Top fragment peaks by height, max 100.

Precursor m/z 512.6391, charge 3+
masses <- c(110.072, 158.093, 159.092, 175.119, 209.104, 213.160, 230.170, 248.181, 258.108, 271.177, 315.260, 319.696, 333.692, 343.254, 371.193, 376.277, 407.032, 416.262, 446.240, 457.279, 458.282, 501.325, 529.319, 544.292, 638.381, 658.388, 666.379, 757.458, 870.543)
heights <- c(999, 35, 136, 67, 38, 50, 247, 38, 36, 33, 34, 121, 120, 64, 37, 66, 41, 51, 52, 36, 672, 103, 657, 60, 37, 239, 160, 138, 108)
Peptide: [+229.1629]-LDAHLVLEQLR
Confidence in the match: very high
Mods: a TMT 6/10/11-plex tag on the N-terminus; Elemental formula: C66[13C]4H119N18[15N]O19; Mass error: -5.2 ppm; Bond coverage: 8 of 10; Source protein: Myosin-11a isoform X1 (myh11a, A0A8M9QFE6); Location: 697-707
Interpreted peaks: 110.072 immonium H, 158.093 y1-NH3, 175.119 y1, 209.104 int. AH, 213.160 int. LV, 230.170 tag ion, 258.108 int. EQ, 271.177 y2-NH3, 315.260 a1, 333.692 b4++, 343.254 b1, 371.193 int. LEQ, 416.262 y3, 458.282 b2, 501.325 a3, 529.319 b3, 638.381 a4, 658.388 y5, 666.379 b4, 757.458 y6, 870.543 y7

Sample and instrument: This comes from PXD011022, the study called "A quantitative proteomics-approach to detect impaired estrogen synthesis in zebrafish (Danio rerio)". Sampled organism(s): Danio rerio. Tissue homogenized in urea/thiourea/CHAPS/TEAB; TCEP reduction, iodoacetamide alkylation, overnight trypsin digestion; TMT-6plex labelling and pooling; nanoLC gradient 5–95% acetonitrile, data-dependent acquisition on Q Exactive. Sample conditions: material: liver; time: 21 days exposure. Proteins were subjected to digestion with trypsin. Data were collected on Q Exactive.